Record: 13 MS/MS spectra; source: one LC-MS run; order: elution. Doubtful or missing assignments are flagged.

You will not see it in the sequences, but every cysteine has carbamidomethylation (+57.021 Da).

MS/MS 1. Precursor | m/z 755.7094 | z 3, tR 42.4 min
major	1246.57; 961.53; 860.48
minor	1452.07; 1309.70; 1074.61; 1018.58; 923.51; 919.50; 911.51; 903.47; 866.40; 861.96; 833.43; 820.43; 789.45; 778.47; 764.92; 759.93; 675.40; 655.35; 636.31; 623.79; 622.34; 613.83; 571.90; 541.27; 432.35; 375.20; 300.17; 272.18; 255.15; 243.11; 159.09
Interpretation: HVGDQVIAVVPPADGFGDQGSAK with an M+1 precursor
Certainty: 85%
Monoisotopic mass: 2263.1233 Da | Cleavages seen: 6 of 22 | Measured neutral mass: 2264.106 Da (M+1 peak)
Assignments: 1246.57 (y13), 919.50 (b9), 820.43 (b8), 623.79 (y13++), 1018.58 (b10), 636.31 (b6), 866.40 (y9), 375.20 (b7++)

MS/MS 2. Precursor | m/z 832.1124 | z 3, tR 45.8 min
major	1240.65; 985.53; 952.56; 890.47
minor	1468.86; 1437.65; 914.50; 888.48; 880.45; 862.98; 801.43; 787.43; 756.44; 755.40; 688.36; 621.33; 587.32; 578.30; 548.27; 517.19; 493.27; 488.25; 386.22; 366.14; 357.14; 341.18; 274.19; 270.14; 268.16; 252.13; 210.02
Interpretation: ITAYGPPTLPTAAPGTPTVTPTDVR
Certainty: 90%
Monoisotopic mass: 2493.3115 Da | Cleavages seen: 9 of 24 | Measured neutral mass: 2493.315 Da | Cleavage: one end was not made by the enzyme
Assignments: 985.53 (y9), 1240.65 (y12), 587.32 (y5), 914.50 (b9), 888.48 (y8), 688.36 (y6), 274.19 (y2), 787.43 (y7), 801.43 (b8), 493.27 (y9++), 488.25 (b5-H2O), 270.14 (PTA internal), 252.13 (GPP internal), 268.16 (b3-H2O), 341.18 (PTAA internal)

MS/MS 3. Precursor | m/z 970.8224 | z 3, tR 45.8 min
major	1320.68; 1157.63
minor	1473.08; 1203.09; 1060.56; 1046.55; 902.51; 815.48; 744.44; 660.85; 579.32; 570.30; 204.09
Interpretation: TSYTGASASQLAQNPIYPGTSATGVAAVAR
Certainty: 60%
Measured neutral mass: 2909.445 Da
Assignments: 1157.63 (y13), 1320.68 (y14), 1060.56 (y12), 815.48 (y9), 902.51 (y10), 744.44 (y8), 579.32 (y13++), 660.85 (y14++), 570.30 (y13-H2O++)

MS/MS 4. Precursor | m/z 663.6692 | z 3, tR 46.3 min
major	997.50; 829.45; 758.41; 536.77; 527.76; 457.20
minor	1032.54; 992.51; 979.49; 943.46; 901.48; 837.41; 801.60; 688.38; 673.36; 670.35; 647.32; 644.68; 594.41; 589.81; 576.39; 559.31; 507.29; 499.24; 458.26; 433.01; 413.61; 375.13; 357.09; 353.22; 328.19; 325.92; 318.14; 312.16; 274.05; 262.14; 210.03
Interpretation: AGDSPLAAATAAYAAQTPVDK
Certainty: 90%
Monoisotopic mass: 1987.9851 Da | Cleavages seen: 6 of 20 | Measured neutral mass: 1987.986 Da | Cleavage: one end was not made by the enzyme
Assignments: 758.41 (y7), 829.45 (y8), 997.50 (b12), 458.26 (y4), 979.49 (b12-H2O), 992.51 (y9), 670.35 (y6-NH3), 837.41 (b10-H2O), 559.31 (y5), 353.22 (PLAA internal), 312.16 (PVD internal), 262.14 (y2)

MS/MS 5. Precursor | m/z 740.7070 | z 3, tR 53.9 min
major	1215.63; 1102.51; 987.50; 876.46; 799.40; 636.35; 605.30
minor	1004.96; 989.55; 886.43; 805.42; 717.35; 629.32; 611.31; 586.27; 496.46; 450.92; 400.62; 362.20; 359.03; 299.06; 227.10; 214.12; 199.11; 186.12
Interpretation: NVTSNIFTQPEIATVGWSQK
Certainty: 90%
Monoisotopic mass: 2219.1222 Da | Cleavages seen: 8 of 19 | Measured neutral mass: 2219.099 Da
Assignments: 1215.63 (y11), 876.46 (y8), 987.50 (b9-H2O), 605.30 (y5), 989.55 (y9), 805.42 (y7), 611.31 (b6-H2O), 629.32 (b6), 362.20 (y3), 186.12 (a2), 227.10 (PE internal), 214.12 (b2), 199.11 (PE-CO internal)

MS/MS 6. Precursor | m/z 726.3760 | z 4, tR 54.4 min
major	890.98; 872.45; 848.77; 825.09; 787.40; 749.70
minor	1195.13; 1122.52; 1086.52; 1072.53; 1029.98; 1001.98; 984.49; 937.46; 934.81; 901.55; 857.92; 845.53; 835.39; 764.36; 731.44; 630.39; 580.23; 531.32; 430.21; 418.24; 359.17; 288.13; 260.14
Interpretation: TWAALLASNGDPTRPGNAADGITVITAAR plus a sodium ion in place of a proton (+21.982 Da), site not determined
Certainty: 40%
Measured neutral mass: 2901.475 Da
Assignments: 872.45 (y27+++), 890.98 (y18++), 848.77 (y26+++), 825.09 (y25+++), 749.70 (y23+++), 1029.98 (b21++), 1122.52 (b11), 731.44 (y7), 901.55 (y9), 531.32 (y5), 630.39 (y6), 1086.52 (b22++), 260.14 (a2), 288.13 (b2), 418.24 (y4), 359.17 (b3), 430.21 (b4)

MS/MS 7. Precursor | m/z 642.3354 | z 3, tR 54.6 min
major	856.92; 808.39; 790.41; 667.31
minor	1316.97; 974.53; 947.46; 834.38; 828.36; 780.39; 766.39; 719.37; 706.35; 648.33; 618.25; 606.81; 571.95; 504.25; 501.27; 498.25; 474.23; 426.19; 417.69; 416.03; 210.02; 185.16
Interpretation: LVPGFEAPVNLVYSAGNR + a sodium ion in place of a proton (+21.982 Da) (site open)
Certainty: 40%
Measured neutral mass: 1923.984 Da
Assignments: 856.92 (y16++), 808.39 (y15++), 667.31 (y6), 706.35 (y13++), 504.25 (y5), 766.39 (y7), 185.16 (a2)

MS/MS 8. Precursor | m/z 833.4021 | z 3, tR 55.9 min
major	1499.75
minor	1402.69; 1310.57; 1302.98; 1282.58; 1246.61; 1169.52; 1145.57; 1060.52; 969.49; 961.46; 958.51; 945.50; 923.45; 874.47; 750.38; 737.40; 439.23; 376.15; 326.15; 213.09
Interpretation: NAPDYPNNLPGVWDAHWGYLAK
Certainty: 90%
Monoisotopic mass: 2497.1815 Da | Cleavages seen: 8 of 21 | Measured neutral mass: 2497.184 Da | Cleavage: one end was not made by the enzyme
Assignments: 1499.75 (y13), 1246.61 (y10), 750.38 (y13++), 969.49 (y17++), 945.50 (y8), 737.40 (y6), 1060.52 (y9), 874.47 (y7), 1402.69 (y12), 439.23 (PNNL internal), 326.15 (PNN internal), 376.15 (PDY internal), 213.09 (PD internal)

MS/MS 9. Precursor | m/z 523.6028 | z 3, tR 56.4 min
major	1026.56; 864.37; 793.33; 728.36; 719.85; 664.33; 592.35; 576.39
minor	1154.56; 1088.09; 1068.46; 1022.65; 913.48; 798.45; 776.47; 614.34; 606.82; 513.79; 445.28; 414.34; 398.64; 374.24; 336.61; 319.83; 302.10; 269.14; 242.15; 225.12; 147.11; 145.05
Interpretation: IQDGELDAIFAGGLK + a sodium ion in place of a proton (+21.982 Da) (site open)
Certainty: 90%
Measured neutral mass: 1567.787 Da
Assignments: 719.85 (y14-NH3++), 664.33 (y13++), 1026.56 (y10), 592.35 (y6), 793.33 (b7), 864.37 (b8), 728.36 (y14++), 913.48 (y9), 606.82 (y12++), 445.28 (y5), 776.47 (y8), 374.24 (y4), 513.79 (y10++), 302.10 (DGE internal), 147.11 (y1), 242.15 (b2), 225.12 (b2-NH3)

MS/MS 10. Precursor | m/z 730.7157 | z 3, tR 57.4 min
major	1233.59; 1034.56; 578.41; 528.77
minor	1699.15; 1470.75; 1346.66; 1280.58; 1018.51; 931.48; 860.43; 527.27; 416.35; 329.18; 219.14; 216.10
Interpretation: TNLLASEILGSASAYAVGGTHR with an M+2 precursor
Certainty: 85%
Could also be: TN[+0.9840]LLASEILGSASAYAVGGTHR with an M+1 precursor [5%]
A deamidated peptide is hard to tell from a heavier isotope of the unmodified one.
Monoisotopic mass: 2187.1284 Da | Cleavages seen: 8 of 21 | Measured neutral mass: 2189.125 Da (M+2 peak)
Assignments under the best match: 1233.59 (y13), 1346.66 (y14), 860.43 (y8), 1018.51 (y10), 931.48 (y9), 527.27 (y5), 216.10 (b2), 329.18 (b3)

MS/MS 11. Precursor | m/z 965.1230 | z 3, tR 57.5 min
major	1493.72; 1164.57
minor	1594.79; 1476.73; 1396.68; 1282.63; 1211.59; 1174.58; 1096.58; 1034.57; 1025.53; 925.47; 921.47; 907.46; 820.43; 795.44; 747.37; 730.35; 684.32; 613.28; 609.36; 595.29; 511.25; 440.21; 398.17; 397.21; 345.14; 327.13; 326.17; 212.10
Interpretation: DGATIAPDLATDTGTPNADATEWTFTLK
Certainty: 90%
Monoisotopic mass: 2892.3665 Da | Cleavages seen: 11 of 27 | Measured neutral mass: 2892.347 Da
Assignments: 1493.72 (y13), 1211.59 (y10), 1282.63 (y11), 1096.58 (y9), 747.37 (y13++), 1396.68 (y12), 795.44 (y6), 1594.79 (y14), 440.21 (b5-H2O), 1025.53 (y8), 907.46 (b10-H2O), 327.13 (b4-H2O), 511.25 (b6-H2O), 609.36 (y5), 925.47 (b10), 398.17 (PNAD internal), 397.21 (IAPD internal), 613.28 (PDLATD internal), 345.14 (b4), 326.17 (PDL internal), 212.10 (PN internal)

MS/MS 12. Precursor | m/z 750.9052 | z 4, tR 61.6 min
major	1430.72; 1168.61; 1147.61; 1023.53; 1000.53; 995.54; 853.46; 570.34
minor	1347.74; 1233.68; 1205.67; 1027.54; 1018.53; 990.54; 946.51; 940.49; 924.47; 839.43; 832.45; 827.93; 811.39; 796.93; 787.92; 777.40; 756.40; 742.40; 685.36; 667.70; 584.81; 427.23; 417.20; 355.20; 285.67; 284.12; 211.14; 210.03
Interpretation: ALTSISSELVPLLTAEGKPAFPADPAVQR and a sodium ion in place of a proton (+21.982 Da), position not fixed by the fragments
Certainty: 40%
Measured neutral mass: 2999.592 Da
Assignments: 1168.61 (y11), 570.34 (y5), 1000.53 (y9), 1023.53 (b10), 853.46 (y8), 995.54 (a10), 924.47 (b9), 1233.68 (b12), 811.39 (b8), 777.40 (y15++), 827.93 (y16++), 756.40 (y7), 685.36 (y6), 427.23 (y8++), 355.20 (b4-H2O), 584.81 (y11++), 284.12 (PAD internal), 211.14 (PL internal), 285.67 (y5++)

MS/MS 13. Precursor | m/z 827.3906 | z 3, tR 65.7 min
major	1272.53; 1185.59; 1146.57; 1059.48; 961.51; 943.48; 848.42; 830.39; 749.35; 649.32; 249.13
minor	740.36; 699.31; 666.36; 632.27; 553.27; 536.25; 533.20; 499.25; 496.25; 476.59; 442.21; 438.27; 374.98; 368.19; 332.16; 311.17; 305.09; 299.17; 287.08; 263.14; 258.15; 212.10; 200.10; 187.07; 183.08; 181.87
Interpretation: AQLGESYVLGGAGPNVWDCSGLVM
Certainty: 90%
Monoisotopic mass: 2479.1512 Da | Cleavages seen: 7 of 23 | Measured neutral mass: 2479.150 Da | Cleavage: one end was not made by the enzyme
Assignments: 848.42 (b8), 1146.57 (b12), 961.51 (b9), 1185.59 (b13-H2O), 749.35 (b7), 943.48 (b9-H2O), 249.13 (y2), 200.10 (b2), 499.25 (b5), 311.17 (PNV internal), 368.19 (GPNV internal), 183.08 (b2-NH3), 212.10 (PN internal), 258.15 (SGL internal), 187.07 (GE internal)

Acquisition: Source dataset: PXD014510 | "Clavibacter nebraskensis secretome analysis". The sample under study is from Clavibacter nebraskensis NCPPB 2581. Secretomes of a highly aggressive and a weakly aggressive Clavibacter nebraskensis strain were compared after growth in host (corn) and non-host (tomato) xylem sap. The design crosses two strains with two xylem sap media, with biological replicates, analysed by bottom-up proteomics. Peptides were produced with trypsin as the protease. Analysis was carried out on Q Exactive.